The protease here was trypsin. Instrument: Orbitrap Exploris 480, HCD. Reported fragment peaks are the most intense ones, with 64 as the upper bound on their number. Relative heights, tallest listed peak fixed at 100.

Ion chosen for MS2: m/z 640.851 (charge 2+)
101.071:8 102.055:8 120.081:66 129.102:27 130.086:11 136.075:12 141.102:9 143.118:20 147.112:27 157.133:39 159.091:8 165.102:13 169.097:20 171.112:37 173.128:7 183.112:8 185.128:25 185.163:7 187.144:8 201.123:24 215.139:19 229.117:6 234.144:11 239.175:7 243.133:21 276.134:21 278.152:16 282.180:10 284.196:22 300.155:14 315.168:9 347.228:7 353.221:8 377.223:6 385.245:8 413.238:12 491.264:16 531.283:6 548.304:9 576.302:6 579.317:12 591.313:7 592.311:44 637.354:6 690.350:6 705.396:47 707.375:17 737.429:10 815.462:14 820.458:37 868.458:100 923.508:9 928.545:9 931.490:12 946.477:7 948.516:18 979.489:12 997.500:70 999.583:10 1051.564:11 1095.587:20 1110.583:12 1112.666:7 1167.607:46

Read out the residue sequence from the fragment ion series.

The precursor at m/z 640.851 with charge 2+ has a neutral mass of 1279.687 Da.

For the y series, read from the C-terminus and start from water plus a proton (19.018):
y1 147.112: +128.094 = K
y2 278.152: +131.040 = M
y3 377.223: +99.071 = V
y4 491.264: +114.041 = N
y5 592.311: +101.047 = T
y6 705.396: +113.085 = L/I
y7 868.458: +163.062 = Y
y8 997.500: +129.042 = E
y9 1110.583: +113.083 = L/I
y10 1167.607: +57.024 = G
The last y ion falls 113.09 short of MH+, which corresponds to L/I

b series, N-terminal end first, starting from the mass of a proton (1.007):
b2 171.112: +170.105 = a gap that could be A + V, or G + L/I
b3 284.196: +113.084 = L/I
b4 413.238: +129.042 = E
b5 576.302: +163.064 = Y

Calculated mass 1279.685 Da; matched peptide LGLEYLTNVMK. Telling L from I takes more than these masses.

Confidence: very strong, 99%
Annotated peaks:
ion	m/z
y1	147.112
y2	278.152
y3	377.223
y4	491.264
y5	592.311
y6	705.396
y7	868.458
y8	997.500
y9	1110.583
y10	1167.607
b2	171.112
b3	284.196
b4	413.238
b5	576.302
y1-H2O	129.102
y1-NH3	130.086
y8-H2O	979.489
a2	143.118
a4	385.245
a5	548.304
internal LT-CO	187.144
internal LT	215.139
internal LE	243.133
internal GLE	300.155
internal TNV	315.168
immonium E	102.055
immonium Y	136.075
Probable second peptide in the scan: ALFQLQTMLSK [z=2] - b2 185.128, y2 234.144, y3 347.228, y5 579.317, y6 707.375, y7 820.458, y8 948.516, y9 1095.587